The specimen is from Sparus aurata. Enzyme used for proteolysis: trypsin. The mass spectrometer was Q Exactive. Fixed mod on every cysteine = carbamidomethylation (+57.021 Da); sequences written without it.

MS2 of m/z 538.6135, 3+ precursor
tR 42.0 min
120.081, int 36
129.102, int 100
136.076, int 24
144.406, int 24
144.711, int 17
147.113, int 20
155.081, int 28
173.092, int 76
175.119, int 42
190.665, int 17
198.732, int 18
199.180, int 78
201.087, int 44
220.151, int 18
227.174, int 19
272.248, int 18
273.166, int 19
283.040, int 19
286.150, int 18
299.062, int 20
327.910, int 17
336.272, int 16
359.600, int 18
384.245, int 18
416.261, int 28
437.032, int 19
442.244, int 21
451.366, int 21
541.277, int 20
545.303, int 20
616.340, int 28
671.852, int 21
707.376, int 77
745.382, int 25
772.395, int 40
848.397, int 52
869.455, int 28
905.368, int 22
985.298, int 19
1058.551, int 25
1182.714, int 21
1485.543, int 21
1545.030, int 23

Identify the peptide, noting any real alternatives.
AEAQRIEAEAELQR (99%)

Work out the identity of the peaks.
173.09	a2
175.12	y1
201.09	b2
286.15	y2-NH3
416.26	y3
545.30	y4
616.34	y5
671.85	y11²⁺
707.38	y12²⁺
745.38	y6
1058.55	y9

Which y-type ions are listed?
y1, y3, y4, y5, y6, y9, y11 and y12.